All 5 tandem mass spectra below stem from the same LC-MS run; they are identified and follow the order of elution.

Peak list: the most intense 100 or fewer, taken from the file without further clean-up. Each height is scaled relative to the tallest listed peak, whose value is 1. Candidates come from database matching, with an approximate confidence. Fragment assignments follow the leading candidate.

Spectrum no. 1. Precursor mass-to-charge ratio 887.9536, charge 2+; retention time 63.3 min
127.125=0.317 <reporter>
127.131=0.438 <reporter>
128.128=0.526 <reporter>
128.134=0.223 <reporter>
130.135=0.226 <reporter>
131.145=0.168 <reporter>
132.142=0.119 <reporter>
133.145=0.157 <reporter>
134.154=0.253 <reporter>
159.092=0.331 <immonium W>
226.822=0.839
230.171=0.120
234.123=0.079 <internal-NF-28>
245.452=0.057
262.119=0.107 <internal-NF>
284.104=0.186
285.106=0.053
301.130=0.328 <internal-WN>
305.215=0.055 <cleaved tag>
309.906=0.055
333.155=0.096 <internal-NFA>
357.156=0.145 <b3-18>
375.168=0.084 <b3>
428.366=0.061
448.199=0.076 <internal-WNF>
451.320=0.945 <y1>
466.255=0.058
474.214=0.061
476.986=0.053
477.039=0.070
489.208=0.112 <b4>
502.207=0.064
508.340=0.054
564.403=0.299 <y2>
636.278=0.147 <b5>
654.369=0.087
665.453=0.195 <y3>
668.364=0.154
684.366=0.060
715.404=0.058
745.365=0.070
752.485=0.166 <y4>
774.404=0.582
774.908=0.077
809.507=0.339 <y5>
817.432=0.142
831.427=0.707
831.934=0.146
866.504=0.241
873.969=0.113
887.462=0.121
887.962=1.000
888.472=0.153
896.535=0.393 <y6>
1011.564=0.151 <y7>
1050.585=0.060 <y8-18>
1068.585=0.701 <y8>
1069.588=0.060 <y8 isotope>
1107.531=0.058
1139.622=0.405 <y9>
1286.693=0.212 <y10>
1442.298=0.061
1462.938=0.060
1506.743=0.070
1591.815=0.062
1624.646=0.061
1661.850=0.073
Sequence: TSWNFAGDSGSTIK[+304.2071] (99%)
Elemental formula: C72[13C]7H120N18[15N]2O26
Source protein: Uncharacterized protein (Bd2212, Q6ML11)

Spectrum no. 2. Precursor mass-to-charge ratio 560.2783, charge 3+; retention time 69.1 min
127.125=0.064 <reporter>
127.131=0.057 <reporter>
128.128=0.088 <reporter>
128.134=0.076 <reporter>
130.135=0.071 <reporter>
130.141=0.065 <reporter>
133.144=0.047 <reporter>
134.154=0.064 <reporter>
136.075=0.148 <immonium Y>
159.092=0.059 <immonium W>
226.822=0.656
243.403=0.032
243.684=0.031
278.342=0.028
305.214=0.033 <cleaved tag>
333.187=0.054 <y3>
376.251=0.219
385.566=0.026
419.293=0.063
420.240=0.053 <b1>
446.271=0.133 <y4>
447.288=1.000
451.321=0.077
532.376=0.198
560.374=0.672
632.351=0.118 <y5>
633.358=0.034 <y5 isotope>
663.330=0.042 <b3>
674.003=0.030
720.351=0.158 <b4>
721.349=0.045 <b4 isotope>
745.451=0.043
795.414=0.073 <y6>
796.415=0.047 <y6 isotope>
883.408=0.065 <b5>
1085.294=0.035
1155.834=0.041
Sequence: [+304.2071]-DQDGYYWITGR at M+1 (99%)
Elemental formula: C70[13C]7H109N17[15N]2O23
Source protein: Acetyl-coenzyme A synthetase (acsA, Q6MNF1)

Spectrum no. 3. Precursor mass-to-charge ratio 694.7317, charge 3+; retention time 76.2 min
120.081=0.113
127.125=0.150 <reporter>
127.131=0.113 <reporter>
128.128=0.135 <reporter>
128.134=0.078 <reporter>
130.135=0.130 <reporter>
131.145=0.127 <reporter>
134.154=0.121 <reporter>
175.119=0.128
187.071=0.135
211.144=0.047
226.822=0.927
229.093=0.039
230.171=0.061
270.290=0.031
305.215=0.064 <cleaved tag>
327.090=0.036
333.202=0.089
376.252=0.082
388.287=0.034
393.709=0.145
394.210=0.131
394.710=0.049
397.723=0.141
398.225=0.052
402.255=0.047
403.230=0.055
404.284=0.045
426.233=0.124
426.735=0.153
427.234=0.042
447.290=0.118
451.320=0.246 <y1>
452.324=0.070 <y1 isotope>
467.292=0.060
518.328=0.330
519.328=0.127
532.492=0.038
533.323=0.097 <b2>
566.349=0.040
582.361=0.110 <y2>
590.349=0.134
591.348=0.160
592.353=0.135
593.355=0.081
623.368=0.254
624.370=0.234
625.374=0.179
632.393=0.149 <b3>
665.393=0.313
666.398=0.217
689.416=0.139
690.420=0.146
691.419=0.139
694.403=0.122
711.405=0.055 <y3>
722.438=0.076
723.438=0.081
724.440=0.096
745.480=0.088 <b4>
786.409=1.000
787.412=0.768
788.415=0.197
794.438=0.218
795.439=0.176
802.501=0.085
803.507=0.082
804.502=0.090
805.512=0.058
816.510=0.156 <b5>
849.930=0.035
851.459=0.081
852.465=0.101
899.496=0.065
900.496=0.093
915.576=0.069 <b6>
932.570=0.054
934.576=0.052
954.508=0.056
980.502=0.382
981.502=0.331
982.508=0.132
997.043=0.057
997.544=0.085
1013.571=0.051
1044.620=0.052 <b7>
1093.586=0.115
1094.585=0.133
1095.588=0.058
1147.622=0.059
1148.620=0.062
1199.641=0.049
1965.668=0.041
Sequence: [+304.2071]-EVVLAVEGPTAEMK[+304.2071] at M+1 (90%)
Elemental formula: C80[13C]14H159N17[15N]4O28S
Source protein: Lipid/polyisoprenoid-binding YceI-like domain-containing protein (Bd2836, Q6MJE2)

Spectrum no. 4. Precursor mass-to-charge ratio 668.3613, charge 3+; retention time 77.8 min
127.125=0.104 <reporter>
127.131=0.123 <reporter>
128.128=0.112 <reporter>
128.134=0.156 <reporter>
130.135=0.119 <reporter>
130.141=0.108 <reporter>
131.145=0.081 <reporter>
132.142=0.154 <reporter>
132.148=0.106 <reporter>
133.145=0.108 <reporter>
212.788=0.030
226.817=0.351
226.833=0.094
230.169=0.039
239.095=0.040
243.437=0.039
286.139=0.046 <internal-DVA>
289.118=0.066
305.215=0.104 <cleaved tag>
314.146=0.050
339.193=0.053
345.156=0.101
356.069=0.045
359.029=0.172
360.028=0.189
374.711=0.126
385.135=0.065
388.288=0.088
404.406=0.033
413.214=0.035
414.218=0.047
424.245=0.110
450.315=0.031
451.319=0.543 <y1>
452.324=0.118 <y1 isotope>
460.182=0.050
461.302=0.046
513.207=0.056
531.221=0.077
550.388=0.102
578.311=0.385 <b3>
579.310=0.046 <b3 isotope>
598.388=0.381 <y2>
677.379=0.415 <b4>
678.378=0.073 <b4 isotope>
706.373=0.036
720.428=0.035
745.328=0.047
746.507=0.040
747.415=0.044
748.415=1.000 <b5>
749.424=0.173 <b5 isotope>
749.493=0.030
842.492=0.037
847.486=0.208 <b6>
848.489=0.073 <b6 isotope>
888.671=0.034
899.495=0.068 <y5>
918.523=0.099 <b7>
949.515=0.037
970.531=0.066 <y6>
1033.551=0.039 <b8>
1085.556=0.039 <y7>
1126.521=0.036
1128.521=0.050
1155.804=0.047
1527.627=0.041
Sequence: [+304.2071]-TGDVAVADAD[-18.0106]GFFK[+304.2071] (85%)
Elemental formula: C79[13C]14H141N17[15N]4O27
Source protein: Long-chain-fatty-acid--CoA ligase (fadD, Q6MM42)

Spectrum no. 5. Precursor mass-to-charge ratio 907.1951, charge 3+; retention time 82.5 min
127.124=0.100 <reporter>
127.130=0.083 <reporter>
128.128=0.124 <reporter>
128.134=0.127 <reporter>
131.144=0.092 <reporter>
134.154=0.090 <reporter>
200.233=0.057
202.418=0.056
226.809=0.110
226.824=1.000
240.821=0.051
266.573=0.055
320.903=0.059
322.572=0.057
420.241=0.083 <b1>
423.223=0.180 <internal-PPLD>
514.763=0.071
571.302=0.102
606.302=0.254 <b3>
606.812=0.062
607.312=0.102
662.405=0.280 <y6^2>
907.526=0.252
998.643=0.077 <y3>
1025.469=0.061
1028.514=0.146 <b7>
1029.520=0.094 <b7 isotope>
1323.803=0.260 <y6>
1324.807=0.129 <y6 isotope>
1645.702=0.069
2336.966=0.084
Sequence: [+304.2071]-N[+0.9840]GEPPLDIAAIPLDDK[+304.2071]K[+304.2071] (90%)
Elemental formula: C104[13C]21H206N22[15N]6O37

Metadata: The peptides come from proteins digested with trypsin. MS instrument: Orbitrap Fusion Lumos.